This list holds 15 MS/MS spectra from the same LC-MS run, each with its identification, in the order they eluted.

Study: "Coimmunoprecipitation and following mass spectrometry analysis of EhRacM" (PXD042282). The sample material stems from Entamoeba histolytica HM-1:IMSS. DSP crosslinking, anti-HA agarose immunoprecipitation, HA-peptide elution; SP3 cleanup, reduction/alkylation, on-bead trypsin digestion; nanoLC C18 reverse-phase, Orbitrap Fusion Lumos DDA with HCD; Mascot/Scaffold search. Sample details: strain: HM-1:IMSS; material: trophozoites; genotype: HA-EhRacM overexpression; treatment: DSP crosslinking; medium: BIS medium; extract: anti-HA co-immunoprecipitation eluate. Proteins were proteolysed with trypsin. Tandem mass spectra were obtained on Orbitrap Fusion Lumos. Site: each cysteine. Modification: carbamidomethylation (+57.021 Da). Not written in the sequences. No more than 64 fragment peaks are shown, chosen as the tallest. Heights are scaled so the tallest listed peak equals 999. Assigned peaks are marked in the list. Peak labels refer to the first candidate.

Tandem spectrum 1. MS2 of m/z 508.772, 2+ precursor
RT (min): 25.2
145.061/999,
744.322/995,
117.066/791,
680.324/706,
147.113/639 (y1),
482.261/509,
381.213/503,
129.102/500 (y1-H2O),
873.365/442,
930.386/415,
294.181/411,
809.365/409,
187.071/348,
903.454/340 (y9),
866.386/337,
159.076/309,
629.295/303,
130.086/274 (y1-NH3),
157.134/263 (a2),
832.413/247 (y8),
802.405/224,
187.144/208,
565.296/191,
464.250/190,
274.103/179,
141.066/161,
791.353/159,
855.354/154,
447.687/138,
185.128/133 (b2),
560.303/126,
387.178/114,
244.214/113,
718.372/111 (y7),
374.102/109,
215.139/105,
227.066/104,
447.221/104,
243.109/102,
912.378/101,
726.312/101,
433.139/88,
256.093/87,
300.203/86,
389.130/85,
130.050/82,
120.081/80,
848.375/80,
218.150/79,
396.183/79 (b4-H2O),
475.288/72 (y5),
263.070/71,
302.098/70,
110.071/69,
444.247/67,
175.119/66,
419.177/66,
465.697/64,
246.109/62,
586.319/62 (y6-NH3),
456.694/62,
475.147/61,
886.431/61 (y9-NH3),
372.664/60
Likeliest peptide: LANDQSAGIK - 99%
Mods: none
Molecular formula: C42H73N13O16
Protein match: HEAT repeat domain containing protein (EHI_068630, C4LU53)
Residues: 358-367
Protein's organism: Entamoeba histolytica
Precursor neutral mass: 1015.529 Da
Likely also present: SGEDM[Oxidation]TSFK (2+), giving 145.061: b2; 274.103: b3; 294.181: y2; 381.213: y3; 389.130: b4; 482.261: y4; 629.295: y5; 744.322: y6; 873.365: y7; 930.386: y8

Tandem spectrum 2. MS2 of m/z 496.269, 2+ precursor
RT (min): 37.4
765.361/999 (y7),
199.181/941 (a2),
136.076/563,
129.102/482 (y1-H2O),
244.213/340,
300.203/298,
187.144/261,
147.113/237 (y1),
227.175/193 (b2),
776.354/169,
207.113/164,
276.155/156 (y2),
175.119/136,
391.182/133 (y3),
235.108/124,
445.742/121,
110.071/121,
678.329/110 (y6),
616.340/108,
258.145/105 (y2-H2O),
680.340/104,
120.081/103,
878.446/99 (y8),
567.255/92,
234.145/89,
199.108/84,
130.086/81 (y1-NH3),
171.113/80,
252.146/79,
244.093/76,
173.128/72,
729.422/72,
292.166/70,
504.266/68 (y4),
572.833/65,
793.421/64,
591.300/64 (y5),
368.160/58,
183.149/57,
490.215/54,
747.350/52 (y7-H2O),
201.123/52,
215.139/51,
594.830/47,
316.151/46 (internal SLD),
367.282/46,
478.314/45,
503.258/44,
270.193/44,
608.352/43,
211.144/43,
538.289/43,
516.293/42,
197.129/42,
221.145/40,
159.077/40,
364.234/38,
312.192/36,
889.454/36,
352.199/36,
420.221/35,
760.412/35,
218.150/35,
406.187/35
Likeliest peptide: LISSSLDEK - 99%
Mods: none
Molecular formula: C42H74N10O17
Protein match: Putative transcription enhancer protein (EHI_140650, C4M3N7)
Residues: 1111-1119
Protein's organism: Entamoeba histolytica
Precursor neutral mass: 990.523 Da

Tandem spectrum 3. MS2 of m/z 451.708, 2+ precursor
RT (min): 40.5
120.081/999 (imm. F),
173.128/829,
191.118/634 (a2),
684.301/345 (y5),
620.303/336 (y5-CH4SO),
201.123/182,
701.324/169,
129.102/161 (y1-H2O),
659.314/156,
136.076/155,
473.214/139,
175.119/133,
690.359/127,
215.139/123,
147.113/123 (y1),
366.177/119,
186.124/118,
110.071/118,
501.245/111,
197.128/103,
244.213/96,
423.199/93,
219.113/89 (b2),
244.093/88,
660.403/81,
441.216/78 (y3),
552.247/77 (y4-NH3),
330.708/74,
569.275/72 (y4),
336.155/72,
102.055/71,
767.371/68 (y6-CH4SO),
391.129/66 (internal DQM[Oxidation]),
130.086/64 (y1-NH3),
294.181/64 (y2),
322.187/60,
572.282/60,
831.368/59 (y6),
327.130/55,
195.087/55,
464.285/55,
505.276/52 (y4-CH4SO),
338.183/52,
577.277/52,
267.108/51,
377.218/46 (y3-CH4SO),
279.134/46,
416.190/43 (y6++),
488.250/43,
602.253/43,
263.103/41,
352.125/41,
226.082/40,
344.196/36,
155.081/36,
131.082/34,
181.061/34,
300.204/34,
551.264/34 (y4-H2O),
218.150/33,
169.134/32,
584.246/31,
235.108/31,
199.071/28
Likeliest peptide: AFDQM[Oxidation]FK - 99%
Mods: oxidation on M5
Molecular formula: C41H59N9O12S
Protein match: Tubulin gamma chain (G-TUB, P54401)
Residues: 384-390
Protein's organism: Entamoeba histolytica
Precursor neutral mass: 901.401 Da

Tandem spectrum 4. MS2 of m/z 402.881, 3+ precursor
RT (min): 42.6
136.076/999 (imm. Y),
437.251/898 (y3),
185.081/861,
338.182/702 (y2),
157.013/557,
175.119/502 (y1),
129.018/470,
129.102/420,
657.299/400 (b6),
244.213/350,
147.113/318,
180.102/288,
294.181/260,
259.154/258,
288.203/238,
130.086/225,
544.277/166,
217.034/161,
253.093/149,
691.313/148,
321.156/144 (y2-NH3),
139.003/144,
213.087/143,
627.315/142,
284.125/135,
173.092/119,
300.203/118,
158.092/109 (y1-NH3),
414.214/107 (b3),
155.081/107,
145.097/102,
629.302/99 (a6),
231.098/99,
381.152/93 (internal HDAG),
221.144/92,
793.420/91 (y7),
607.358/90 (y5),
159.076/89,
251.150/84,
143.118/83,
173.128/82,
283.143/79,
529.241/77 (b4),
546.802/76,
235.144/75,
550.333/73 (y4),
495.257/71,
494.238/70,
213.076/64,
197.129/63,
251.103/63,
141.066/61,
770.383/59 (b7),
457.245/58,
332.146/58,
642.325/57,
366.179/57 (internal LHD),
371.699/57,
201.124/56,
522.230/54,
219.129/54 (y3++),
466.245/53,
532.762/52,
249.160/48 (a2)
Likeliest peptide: YLHDAGIVYR - 99%
Mods: none
Molecular formula: C56H83N15O15
Protein match: non-specific serine/threonine protein kinase (EHI_138540, A0A8U0WPI4)
Residues: 261-270
Protein's organism: Entamoeba histolytica
Precursor neutral mass: 1205.621 Da

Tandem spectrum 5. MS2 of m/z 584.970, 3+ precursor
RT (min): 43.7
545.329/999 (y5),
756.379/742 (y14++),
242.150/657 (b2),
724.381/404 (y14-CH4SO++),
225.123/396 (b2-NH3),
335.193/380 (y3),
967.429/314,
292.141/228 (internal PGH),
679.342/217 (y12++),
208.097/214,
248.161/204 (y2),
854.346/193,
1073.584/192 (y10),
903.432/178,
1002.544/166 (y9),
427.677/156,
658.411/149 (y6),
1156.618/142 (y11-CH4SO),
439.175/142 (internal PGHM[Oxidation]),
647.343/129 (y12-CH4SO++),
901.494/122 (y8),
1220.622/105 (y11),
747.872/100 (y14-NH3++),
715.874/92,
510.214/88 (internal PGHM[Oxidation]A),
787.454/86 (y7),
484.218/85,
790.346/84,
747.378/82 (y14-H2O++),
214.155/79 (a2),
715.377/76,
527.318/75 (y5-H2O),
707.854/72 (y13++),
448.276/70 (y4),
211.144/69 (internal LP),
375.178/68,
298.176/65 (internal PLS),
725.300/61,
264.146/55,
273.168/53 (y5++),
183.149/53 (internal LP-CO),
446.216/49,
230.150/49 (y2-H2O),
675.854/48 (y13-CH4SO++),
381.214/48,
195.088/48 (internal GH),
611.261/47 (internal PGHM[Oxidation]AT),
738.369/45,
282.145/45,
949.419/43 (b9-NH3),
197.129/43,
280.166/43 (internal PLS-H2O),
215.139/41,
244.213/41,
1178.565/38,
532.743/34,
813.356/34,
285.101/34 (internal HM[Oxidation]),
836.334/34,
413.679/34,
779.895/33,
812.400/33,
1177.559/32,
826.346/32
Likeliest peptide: LQPGHM[Oxidation]ATNELPLSTK - 99%
Mods: oxidation on M6
Molecular formula: C75H125N21O25S
Protein match: C2 domain protein, putative (EHI_015290, C4M0W7)
Residues: 118-133
Protein's organism: Entamoeba histolytica
Precursor neutral mass: 1751.888 Da

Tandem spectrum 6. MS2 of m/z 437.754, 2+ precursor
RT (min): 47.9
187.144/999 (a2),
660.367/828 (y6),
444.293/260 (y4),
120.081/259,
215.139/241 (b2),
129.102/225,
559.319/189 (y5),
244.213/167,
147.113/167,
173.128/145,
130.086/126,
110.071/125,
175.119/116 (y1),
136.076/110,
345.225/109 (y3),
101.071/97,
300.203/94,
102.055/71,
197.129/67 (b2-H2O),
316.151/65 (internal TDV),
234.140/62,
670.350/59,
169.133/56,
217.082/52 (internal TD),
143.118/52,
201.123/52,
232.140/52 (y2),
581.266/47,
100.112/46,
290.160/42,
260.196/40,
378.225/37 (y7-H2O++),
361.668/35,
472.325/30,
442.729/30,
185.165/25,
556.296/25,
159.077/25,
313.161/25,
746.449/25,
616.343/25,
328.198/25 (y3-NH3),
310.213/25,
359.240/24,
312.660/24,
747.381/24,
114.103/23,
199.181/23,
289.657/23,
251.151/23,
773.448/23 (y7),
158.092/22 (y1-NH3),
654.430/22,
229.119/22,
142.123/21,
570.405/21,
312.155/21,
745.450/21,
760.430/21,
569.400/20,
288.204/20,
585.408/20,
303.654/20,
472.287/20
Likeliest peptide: TLTDVIGR - 99%
Mods: none
Molecular formula: C37H67N11O13
Protein match: Guanine nucleotide exchange factor, putative (EHI_182740, C4LV55)
Residues: 225-232
Protein's organism: Entamoeba histolytica
Precursor neutral mass: 873.493 Da

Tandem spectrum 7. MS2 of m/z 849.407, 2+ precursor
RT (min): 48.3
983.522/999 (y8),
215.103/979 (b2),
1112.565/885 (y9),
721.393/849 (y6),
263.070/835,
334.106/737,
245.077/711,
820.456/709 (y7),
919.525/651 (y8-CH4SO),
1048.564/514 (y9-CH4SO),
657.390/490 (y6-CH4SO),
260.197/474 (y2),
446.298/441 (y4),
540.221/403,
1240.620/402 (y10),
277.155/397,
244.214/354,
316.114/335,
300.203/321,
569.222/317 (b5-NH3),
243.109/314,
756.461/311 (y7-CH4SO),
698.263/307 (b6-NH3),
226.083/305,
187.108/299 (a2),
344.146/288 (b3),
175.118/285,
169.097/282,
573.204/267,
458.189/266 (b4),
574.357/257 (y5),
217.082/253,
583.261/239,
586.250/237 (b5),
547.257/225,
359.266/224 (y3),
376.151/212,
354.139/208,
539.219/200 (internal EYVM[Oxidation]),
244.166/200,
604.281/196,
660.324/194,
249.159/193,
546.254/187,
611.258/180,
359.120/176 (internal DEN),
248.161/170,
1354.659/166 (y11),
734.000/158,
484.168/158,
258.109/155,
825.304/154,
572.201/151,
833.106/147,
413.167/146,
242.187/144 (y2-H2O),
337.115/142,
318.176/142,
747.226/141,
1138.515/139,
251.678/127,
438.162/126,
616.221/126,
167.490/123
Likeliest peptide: VDENQEYVM[Oxidation]QSVIK - 99%
Mods: oxidation on M9
Molecular formula: C72H116N18O27S
Protein match: Uncharacterized protein (EHI_085060, C4M1L6)
Residues: 561-574
Protein's organism: Entamoeba histolytica
Precursor neutral mass: 1696.799 Da

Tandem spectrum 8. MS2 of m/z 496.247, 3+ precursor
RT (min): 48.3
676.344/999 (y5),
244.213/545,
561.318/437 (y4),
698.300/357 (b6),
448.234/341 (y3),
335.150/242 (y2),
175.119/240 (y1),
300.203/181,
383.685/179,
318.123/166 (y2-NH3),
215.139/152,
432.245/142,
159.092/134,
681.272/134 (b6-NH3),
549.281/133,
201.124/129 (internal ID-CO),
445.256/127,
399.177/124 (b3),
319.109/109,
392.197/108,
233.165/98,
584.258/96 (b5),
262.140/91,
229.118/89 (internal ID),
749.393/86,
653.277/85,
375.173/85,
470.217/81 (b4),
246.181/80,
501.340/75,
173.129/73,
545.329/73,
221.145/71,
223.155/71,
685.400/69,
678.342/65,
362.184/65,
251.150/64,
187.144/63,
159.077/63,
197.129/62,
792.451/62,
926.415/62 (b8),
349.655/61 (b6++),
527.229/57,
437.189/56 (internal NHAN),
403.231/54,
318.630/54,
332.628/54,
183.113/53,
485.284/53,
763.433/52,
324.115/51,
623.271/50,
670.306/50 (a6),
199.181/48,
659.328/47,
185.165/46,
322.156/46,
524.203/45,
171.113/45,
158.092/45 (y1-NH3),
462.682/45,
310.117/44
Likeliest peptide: FNHANNIDLICR - 99%
Mods: only the fixed ones
Molecular formula: C63H99N21O19S
Protein match: Serine/threonine-protein phosphatase (EHI_147720, C4M907)
Residues: 223-234
Protein's organism: Entamoeba histolytica
Precursor neutral mass: 1485.719 Da

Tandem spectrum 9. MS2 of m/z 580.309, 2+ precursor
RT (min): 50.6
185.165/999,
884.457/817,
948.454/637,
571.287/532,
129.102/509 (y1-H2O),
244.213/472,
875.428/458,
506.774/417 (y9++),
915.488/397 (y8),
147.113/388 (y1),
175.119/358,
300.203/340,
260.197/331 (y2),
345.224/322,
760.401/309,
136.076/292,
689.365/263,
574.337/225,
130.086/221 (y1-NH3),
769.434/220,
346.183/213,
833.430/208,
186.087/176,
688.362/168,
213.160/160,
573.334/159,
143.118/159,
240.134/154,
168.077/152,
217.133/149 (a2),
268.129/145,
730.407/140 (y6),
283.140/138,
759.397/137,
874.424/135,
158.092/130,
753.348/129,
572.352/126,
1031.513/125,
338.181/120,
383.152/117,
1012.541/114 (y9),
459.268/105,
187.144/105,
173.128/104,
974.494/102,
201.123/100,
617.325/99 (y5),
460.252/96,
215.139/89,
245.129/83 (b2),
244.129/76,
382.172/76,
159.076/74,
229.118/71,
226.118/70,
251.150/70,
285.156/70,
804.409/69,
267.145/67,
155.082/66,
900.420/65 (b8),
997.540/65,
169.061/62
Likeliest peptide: FPGQLNQDLK - 99%
Mods: none
Molecular formula: C52H82N14O16
Protein match: Tubulin beta chain (EHI_049920, C4LUJ0)
Residues: 241-250
Protein's organism: Entamoeba histolytica
Precursor neutral mass: 1158.603 Da

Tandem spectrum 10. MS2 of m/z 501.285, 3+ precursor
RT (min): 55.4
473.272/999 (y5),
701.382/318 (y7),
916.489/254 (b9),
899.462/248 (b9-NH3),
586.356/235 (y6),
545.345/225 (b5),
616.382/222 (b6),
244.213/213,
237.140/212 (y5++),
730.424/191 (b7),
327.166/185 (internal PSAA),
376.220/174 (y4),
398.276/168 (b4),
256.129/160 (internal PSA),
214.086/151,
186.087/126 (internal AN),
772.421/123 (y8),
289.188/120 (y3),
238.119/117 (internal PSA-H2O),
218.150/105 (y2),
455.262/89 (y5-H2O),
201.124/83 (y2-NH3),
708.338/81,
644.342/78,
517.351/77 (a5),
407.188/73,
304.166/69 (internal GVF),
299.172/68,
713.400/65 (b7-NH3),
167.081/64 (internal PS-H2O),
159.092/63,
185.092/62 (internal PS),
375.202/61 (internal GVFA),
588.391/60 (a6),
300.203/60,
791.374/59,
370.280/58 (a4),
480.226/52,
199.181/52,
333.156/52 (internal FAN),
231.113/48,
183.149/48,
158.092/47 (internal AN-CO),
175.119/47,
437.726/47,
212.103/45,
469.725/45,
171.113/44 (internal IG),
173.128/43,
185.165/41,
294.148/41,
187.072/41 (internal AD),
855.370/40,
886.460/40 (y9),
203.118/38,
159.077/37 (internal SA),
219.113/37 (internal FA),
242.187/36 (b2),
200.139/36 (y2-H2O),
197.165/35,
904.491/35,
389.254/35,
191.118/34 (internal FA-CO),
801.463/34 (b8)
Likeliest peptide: KIGVFANADLPSAAK - 99%
Mods: none
Molecular formula: C68H112N18O20
Protein match: Pyruvate, phosphate dikinase (PPDK, P37213)
Residues: 533-547
Protein's organism: Entamoeba histolytica
Precursor neutral mass: 1500.833 Da

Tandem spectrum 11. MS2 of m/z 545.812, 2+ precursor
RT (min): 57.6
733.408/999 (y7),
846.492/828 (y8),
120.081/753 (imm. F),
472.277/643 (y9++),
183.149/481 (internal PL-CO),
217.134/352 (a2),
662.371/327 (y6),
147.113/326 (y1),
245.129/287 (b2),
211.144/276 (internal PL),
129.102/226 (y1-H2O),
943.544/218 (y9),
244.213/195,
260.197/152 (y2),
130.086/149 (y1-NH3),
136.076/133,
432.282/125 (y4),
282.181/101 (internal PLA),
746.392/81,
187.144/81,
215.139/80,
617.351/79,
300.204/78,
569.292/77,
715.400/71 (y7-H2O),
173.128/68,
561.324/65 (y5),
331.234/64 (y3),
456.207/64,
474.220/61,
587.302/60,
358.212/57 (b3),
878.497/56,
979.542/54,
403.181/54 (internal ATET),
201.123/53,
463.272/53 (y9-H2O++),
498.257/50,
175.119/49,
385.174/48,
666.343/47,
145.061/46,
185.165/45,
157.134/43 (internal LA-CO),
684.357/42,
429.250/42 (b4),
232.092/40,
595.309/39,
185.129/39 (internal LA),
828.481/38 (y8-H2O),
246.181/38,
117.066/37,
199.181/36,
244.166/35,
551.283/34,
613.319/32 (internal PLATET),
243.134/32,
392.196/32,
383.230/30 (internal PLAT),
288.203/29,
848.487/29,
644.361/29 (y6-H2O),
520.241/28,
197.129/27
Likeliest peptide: FPLATETALK - 99%
Mods: none
Molecular formula: C51H83N11O15
Protein match: Ribosomal protein L23A, putative (EHI_182850, C4LV64)
Residues: 44-53
Protein's organism: Entamoeba histolytica
Precursor neutral mass: 1089.609 Da

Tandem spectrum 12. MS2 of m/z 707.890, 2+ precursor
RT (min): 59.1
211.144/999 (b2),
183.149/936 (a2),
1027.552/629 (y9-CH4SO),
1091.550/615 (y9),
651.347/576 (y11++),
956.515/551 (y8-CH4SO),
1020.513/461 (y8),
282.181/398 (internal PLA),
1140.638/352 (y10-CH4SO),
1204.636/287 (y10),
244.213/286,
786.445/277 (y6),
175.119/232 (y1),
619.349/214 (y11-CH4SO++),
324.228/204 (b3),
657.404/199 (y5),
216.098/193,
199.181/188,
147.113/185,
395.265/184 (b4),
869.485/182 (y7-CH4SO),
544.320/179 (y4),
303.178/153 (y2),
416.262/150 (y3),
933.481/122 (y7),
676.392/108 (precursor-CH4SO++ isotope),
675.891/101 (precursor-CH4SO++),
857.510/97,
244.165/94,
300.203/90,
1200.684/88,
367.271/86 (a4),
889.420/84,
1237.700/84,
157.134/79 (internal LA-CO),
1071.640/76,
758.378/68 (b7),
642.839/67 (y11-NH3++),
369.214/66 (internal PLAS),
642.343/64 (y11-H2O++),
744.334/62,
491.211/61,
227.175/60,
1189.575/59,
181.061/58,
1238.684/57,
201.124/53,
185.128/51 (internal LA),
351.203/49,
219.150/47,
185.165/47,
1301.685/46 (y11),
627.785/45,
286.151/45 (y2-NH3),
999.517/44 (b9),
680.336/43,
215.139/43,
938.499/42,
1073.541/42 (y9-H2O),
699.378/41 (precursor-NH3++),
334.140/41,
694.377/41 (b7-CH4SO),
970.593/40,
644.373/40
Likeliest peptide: LPLASM[Oxidation]ELQIQR - 99%
Mods: oxidation on M6
Molecular formula: C61H107N17O19S
Precursor neutral mass: 1413.765 Da

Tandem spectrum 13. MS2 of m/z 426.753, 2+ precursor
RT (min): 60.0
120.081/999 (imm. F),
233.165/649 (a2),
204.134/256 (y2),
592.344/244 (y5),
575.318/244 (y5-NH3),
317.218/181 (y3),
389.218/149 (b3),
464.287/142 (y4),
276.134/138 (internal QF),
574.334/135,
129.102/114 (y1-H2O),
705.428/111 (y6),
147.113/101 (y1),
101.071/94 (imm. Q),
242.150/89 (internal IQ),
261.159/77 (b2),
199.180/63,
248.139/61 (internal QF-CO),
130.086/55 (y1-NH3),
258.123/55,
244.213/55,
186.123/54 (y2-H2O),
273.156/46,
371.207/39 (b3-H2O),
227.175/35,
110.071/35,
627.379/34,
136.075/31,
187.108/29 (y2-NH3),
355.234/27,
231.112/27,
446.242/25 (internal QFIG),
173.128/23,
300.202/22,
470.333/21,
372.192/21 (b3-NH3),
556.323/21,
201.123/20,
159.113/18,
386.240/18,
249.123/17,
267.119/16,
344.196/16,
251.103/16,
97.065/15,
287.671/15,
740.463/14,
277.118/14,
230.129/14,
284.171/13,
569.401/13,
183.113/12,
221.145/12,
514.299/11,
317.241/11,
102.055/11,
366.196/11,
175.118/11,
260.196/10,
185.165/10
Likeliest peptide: FIQFIGK - 99%
Mods: none
Molecular formula: C43H65N9O9
Precursor neutral mass: 851.491 Da

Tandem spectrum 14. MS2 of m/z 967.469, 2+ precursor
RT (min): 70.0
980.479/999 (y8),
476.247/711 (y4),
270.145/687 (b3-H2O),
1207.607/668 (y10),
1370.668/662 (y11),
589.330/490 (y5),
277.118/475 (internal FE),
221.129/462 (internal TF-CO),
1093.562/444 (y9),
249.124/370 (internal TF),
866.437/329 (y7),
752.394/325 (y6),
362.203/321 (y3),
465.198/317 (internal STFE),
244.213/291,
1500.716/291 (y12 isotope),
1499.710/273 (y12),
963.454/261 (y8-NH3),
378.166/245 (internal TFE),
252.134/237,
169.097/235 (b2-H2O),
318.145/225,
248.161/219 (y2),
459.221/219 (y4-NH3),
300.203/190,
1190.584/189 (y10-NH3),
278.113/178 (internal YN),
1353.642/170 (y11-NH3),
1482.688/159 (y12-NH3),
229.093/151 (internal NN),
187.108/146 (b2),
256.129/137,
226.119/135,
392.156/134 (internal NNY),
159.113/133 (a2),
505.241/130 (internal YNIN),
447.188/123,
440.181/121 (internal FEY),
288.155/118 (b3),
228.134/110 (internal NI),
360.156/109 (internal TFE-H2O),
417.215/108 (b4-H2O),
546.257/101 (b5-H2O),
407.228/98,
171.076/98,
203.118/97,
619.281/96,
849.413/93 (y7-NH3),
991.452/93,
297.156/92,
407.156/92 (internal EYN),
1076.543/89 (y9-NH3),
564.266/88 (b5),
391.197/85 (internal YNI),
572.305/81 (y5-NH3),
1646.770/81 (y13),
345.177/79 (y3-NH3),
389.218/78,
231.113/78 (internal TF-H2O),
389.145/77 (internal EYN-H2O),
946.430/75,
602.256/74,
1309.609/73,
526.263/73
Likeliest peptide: VSTFEYNINNYLNNTK - 99%
Mods: none
Molecular formula: C86H128N22O29
Protein match: UDP-glucose:glycoprotein glucosyltransferase, putative (EHI_015280, C4M0W6)
Residues: 484-499
Protein's organism: Entamoeba histolytica
Precursor neutral mass: 1932.923 Da

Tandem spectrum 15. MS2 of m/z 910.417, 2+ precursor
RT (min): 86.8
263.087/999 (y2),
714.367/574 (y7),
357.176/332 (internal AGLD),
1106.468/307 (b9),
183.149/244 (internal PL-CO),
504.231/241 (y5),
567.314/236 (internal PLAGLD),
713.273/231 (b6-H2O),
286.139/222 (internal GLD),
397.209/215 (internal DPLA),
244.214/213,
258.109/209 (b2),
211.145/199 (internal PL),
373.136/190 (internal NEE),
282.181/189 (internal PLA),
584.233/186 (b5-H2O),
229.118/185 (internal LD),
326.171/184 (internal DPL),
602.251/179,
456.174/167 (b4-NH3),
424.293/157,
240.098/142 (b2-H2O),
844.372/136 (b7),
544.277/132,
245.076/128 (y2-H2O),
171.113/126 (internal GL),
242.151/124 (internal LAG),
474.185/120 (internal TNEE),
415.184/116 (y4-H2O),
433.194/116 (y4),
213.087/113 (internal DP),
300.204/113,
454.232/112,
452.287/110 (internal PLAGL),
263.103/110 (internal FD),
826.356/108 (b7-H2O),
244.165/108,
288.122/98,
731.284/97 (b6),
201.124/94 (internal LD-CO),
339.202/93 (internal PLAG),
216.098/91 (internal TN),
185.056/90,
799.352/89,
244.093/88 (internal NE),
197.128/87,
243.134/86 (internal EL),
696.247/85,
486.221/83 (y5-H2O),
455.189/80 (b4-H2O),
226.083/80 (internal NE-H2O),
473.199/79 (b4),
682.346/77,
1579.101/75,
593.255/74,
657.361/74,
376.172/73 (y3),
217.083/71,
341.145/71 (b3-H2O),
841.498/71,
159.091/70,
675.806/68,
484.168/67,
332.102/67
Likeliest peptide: EQTNEELFDPLAGLDE - 99%
Mods: none
Molecular formula: C78H118N18O32
Protein match: Uncharacterized protein (EHI_087610, C4LX26)
Residues: 149-164
Protein's organism: Entamoeba histolytica
Precursor neutral mass: 1818.819 Da